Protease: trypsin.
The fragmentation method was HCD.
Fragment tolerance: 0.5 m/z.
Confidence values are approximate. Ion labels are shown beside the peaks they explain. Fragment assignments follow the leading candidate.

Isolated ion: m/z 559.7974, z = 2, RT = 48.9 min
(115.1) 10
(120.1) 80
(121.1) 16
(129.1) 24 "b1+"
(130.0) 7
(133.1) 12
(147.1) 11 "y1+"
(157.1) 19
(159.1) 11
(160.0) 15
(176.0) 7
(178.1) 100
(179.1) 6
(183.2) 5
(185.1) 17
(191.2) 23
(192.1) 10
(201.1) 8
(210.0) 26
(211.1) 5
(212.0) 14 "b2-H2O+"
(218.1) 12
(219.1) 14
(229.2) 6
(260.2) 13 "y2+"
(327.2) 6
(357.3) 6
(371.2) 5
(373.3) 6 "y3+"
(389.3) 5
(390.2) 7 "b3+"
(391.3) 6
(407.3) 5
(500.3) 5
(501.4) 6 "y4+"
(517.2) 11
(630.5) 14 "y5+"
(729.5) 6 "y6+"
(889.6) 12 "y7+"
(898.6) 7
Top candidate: (cam)-ATC(cam)VEQILK, probability 65% or none of these, probability 35%
Precursor neutral mass: 1117.580 Da